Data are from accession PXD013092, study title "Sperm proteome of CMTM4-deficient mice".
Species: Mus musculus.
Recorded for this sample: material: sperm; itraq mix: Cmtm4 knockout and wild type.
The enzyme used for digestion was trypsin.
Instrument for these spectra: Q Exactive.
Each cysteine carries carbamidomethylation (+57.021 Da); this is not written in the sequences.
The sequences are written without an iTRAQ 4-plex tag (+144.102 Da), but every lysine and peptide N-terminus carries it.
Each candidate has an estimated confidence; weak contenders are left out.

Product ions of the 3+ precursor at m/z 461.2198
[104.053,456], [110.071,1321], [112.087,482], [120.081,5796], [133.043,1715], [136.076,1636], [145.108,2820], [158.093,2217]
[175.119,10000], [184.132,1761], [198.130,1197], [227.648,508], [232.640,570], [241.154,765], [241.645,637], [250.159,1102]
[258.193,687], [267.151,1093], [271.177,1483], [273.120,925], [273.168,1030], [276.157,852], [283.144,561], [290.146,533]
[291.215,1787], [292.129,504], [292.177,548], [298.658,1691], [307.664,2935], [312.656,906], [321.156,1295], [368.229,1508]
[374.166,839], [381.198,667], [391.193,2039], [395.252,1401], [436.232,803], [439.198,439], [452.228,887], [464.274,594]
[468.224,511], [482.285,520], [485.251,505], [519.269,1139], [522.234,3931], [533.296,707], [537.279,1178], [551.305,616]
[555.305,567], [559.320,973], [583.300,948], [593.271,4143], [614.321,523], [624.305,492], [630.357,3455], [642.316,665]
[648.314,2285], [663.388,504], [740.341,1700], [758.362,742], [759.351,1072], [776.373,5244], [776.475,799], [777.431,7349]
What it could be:
#1 IHSCFAMTDR, probability 0.99
Elemental formula: C55[13C]3H92N17[15N]O17S2 | Calculated monoisotopic mass: 1380.6400 Da | Bonds covered: 9 of 9 | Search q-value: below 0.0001 | Species: Mus musculus | Measured neutral mass: 1380.638 Da | Order not shown by the fragments: none
What each peak is: y1+ at 175.12, imm. F at 120.08, y5+ at 593.27, y4+ at 522.23, tag ion at 145.11, y1-NH3+ at 158.09, y3+ at 391.19, imm. C(cam) at 133.04, y6+ at 740.34, b2+ at 395.25, imm. H at 110.07, b2++ at 198.13, y2-NH3+ at 273.12, b4-H2O++ at 312.66, y3-NH3+ at 374.17, b1+ at 258.19, b4+ at 642.32, b3++ at 241.65, b3-H2O+ at 464.27, b3-H2O++ at 232.64, y2+ at 290.15, a4+ at 614.32, b3+ at 482.29, b4-H2O+ at 624.31, imm. R-NH3 at 112.09, imm. M at 104.05